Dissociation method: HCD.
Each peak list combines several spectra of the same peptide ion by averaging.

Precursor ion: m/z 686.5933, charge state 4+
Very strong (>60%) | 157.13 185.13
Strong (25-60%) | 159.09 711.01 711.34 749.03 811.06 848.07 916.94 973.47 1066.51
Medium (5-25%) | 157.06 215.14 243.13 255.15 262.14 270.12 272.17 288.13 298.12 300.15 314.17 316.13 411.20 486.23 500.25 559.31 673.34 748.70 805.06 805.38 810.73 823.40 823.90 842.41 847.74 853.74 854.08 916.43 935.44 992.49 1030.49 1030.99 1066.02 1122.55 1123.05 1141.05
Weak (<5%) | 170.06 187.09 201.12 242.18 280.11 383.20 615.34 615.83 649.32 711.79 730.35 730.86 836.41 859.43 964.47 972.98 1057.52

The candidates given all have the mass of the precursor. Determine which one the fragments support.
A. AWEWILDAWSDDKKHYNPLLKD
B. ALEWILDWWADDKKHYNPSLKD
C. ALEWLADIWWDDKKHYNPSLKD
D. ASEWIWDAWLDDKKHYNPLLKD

Choice C (ALEWLADIWWDDKKHYNPSLKD).

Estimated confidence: near certain, 99%
Annotated peaks: 262.14 = y2, 559.31 = y5, 673.34 = y6, 836.41 = y7, 973.47 = y8, 615.34 = y10++, 730.35 = y12++, 823.40 = y13++, 916.43 = y14++, 972.98 = y15++, 1030.49 = y16++, 1066.02 = y17++, 711.01 = y17+++, 1122.55 = y18++, 748.70 = y18+++, 810.73 = y19+++, 853.74 = y20+++, 185.13 = b2, 314.17 = b3, 500.25 = b4, 964.47 = y15-NH3++, 157.13 = a2, 201.12 = internal SL, 215.14 = internal LE-CO, 242.18 = internal LK, 243.13 = internal LE, 288.13 = internal EW-CO, 298.12 = internal EW-H2O, 300.15 = internal LAD, 316.13 = internal EW, 486.23 = internal WLAD, 159.09 = W immonium, 615.83 = y10++ isotope, 711.34 = y17+++ isotope, 730.86 = y12++ isotope, 749.03 = y18+++ isotope, 823.90 = y13++ isotope, 854.08 = y20+++ isotope, 1030.99 = y16++ isotope, 1066.51 = y17++ isotope, 1123.05 = y18++ isotope